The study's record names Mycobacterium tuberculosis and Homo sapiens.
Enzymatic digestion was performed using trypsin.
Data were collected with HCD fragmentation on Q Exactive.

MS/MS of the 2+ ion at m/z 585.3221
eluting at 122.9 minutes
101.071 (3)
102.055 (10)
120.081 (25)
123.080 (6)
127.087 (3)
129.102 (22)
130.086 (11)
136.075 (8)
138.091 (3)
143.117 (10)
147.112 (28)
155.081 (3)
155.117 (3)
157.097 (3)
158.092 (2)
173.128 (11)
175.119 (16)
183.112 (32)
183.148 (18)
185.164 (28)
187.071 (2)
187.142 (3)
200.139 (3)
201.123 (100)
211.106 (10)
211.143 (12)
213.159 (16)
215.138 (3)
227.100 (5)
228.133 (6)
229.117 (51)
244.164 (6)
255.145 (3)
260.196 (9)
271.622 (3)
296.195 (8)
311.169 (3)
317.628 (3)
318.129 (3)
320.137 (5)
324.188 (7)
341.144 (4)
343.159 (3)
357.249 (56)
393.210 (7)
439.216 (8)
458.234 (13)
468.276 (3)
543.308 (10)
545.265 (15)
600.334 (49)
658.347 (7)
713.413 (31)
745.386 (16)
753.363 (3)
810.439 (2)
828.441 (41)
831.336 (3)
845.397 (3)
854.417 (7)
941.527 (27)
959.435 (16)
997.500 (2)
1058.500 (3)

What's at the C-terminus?
Lysine, i.e. K.

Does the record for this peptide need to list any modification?
No, none to report.

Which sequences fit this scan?
1. EVIDLGGEPIK [99%]

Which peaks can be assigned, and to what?
147.112 -> y1, 260.196 -> y2, 357.249 -> y3, 543.308 -> y5, 600.334 -> y6, 713.413 -> y7, 828.441 -> y8, 941.527 -> y9, 229.117 -> b2, 129.102 -> y1-H2O, 130.086 -> y1-NH3, 468.276 -> y4-H2O, 810.439 -> y8-H2O, 211.106 -> b2-H2O, 324.188 -> b3-H2O, 439.216 -> b4-H2O, 102.055 -> a1, 201.123 -> a2, 183.148 -> int(PI-CO), 185.164 -> int(VI-CO), 187.071 -> int(GE), 211.143 -> int(PI), 213.159 -> int(VI), 227.100 -> int(EP), 228.133 -> int(LGG), 341.144 -> int(GGEP), 343.159 -> int(DLGG)

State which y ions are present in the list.
y1, y2, y3, y5, y6, y7, y8 and y9.

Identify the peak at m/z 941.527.
Peak at m/z 941.527, assigned y9: the last 9 residues (IDLGGEPIK), charge 1+.

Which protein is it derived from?
Pancreatic alpha-amylase (AMY2A, P04746, Homo sapiens), residues 248 to 258; number of other genes with the same peptide: 2.

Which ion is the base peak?
Ion a2 is the peak at m/z 201.123: the first 2 residues (EV), charge 1+, minus CO.